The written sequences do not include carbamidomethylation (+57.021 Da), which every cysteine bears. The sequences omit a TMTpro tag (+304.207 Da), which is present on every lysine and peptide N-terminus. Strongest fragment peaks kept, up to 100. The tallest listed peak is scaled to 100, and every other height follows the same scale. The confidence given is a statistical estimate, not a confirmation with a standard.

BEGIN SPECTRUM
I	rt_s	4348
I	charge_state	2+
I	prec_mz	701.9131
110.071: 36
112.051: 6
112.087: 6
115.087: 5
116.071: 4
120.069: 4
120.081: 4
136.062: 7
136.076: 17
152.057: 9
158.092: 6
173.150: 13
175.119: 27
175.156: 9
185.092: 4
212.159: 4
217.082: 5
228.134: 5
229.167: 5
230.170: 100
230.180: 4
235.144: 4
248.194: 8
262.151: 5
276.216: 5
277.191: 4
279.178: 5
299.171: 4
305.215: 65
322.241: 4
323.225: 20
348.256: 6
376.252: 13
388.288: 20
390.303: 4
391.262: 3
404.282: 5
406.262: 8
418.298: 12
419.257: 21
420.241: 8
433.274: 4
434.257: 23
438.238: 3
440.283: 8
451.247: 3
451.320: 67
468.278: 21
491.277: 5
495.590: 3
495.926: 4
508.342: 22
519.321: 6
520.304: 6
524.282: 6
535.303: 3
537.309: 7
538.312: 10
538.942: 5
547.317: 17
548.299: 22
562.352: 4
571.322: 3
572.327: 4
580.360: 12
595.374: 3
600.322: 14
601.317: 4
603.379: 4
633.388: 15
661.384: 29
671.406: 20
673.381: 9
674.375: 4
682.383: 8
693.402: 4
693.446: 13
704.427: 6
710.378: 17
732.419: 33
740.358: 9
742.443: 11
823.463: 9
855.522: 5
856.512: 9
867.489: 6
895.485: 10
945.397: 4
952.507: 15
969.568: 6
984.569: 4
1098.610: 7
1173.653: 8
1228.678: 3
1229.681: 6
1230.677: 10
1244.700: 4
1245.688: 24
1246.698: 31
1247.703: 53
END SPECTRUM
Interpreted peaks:
mz,ion
451.320,y1
508.342,y2
671.406,y3
742.443,y4
855.522,y5
969.568,y6
434.257,b1
548.299,b2
661.384,b3
732.419,b4
895.485,b5
952.507,b6
406.262,a1
520.304,a2
633.388,a3
704.427,a4
867.489,a5
693.402,p-NH3++
299.171,internal NLA
136.076,imm Y
305.215,cleaved tag
Call: ENLAYGK [very strong, 99%]
Mods: only the fixed ones | Chemical formula: C51[13C]14H105N11[15N]4O18 | Precursor error: +0.2 ppm | Matched intensity: 33% | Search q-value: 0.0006 | Protein: Fanconi anemia group I protein (FANCI, Q9NVI1) | Position in protein: 142-148 | Observed mass: 1401.812 Da | Residues whose order the peaks leave open: none

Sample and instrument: Origin (species): Homo sapiens. Digestion of the proteins employed trypsin. Tandem mass spectra were obtained on Orbitrap Exploris 480 by means of HCD fragmentation.